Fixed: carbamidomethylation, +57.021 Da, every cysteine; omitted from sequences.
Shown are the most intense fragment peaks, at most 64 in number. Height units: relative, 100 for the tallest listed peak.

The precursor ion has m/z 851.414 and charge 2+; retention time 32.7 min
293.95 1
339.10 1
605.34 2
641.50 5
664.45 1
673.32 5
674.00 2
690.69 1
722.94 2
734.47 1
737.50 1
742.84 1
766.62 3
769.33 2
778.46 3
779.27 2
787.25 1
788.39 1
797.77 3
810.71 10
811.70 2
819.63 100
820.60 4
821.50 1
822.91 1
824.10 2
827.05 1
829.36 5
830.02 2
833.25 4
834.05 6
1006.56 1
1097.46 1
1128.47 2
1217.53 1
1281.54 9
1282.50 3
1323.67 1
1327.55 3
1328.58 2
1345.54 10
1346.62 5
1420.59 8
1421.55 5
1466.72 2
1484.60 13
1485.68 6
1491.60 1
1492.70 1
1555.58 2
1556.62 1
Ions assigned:
* 673.32 = y11++
* 722.94 = y12++
* 766.62 = y13++
* 819.63 = b8
* 820.60 = b8 isotope
* 1327.55 = y11-H2O
* 1345.54 = y11
* 1346.62 = y11 isotope
* 1484.60 = b13
* 1485.68 = b13 isotope
Suggested sequence: GLSVPELTQQM(ox)FDAK with a sodium ion in place of a proton (+21.982 Da); the site is not settled
Reliability: probable, 90%
Also possible: n/a
Protein: Tubulin beta chain (TB927.1.2330, Q4GYY6)
Residues: 283-297
Organism: Trypanosoma brucei
Measured neutral mass: 1700.813 Da

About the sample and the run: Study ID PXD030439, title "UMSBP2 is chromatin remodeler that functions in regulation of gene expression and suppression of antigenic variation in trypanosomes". The origin of the sample is Trypanosoma brucei. Conditions of this sample: material: cell lysate; treatment: affinity pull-down with TbUMSBP2 bait; extract: high-salt eluate, SDS-PAGE gel band, tryptic digest. The proteins were cleaved with trypsin. Acquisition: CID on LTQ Orbitrap. Fragment tolerance: 0.5 m/z.